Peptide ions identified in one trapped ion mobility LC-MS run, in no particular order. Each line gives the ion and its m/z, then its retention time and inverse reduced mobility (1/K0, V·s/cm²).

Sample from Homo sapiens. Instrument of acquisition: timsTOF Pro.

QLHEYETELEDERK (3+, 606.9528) RT 32.0 min; 1/K0 = 0.882
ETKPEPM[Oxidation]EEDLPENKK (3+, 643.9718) RT 22.8 min; 1/K0 = 0.895
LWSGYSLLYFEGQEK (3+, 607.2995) RT 84.5 min; 1/K0 = 0.926
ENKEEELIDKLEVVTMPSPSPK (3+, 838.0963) RT 74.4 min; 1/K0 = 0.983
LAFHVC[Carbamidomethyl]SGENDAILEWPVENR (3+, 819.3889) RT 77.6 min; 1/K0 = 0.950
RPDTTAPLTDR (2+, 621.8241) RT 22.7 min; 1/K0 = 0.928
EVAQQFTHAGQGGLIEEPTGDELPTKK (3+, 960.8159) RT 52.6 min; 1/K0 = 1.153
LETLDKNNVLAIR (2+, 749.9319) RT 51.4 min; 1/K0 = 1.028
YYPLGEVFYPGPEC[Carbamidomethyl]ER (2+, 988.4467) RT 75.8 min; 1/K0 = 1.157
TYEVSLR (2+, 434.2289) RT 34.7 min; 1/K0 = 0.811
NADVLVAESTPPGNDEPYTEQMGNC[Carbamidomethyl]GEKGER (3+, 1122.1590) RT 52.6 min; 1/K0 = 1.062
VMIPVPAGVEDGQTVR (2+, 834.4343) RT 63.2 min; 1/K0 = 1.079
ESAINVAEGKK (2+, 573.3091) RT 20.3 min; 1/K0 = 0.890
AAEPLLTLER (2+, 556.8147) RT 54.6 min; 1/K0 = 0.885
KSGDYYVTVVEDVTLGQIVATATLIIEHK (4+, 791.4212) RT 112.1 min; 1/K0 = 1.026
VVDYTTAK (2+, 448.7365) RT 20.2 min; 1/K0 = 0.786
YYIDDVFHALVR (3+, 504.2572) RT 85.0 min; 1/K0 = 0.817
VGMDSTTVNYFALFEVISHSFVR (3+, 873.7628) RT 109.8 min; 1/K0 = 1.092
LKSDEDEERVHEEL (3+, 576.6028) RT 29.3 min; 1/K0 = 0.834
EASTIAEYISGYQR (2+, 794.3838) RT 61.9 min; 1/K0 = 1.055
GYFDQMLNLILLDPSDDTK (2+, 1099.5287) RT 109.2 min; 1/K0 = 1.229
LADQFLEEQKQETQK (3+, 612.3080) RT 39.3 min; 1/K0 = 0.886
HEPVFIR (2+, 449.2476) RT 26.7 min; 1/K0 = 0.855
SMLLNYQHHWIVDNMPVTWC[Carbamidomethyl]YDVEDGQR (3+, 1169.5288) RT 83.4 min; 1/K0 = 1.149
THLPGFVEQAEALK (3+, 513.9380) RT 56.9 min; 1/K0 = 0.832
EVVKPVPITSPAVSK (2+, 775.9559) RT 42.5 min; 1/K0 = 1.034
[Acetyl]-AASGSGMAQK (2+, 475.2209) RT 19.8 min; 1/K0 = 0.848
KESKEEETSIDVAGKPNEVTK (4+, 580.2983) RT 26.3 min; 1/K0 = 0.909
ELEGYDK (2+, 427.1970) RT 19.8 min; 1/K0 = 0.783
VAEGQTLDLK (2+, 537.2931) RT 34.7 min; 1/K0 = 0.877
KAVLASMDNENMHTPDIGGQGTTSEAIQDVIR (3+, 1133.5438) RT 67.4 min; 1/K0 = 1.161
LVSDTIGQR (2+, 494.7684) RT 28.7 min; 1/K0 = 0.829
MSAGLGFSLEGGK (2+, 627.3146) RT 58.6 min; 1/K0 = 0.922
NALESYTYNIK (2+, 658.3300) RT 48.9 min; 1/K0 = 0.972
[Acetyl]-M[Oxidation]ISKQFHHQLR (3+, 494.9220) RT 29.8 min; 1/K0 = 0.815
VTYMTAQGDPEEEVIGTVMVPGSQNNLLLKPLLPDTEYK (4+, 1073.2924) RT 101.2 min; 1/K0 = 1.179
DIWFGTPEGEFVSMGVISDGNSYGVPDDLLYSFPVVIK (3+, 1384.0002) RT 113.7 min; 1/K0 = 1.212
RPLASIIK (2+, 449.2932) RT 29.9 min; 1/K0 = 0.803
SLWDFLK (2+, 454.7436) RT 85.6 min; 1/K0 = 0.800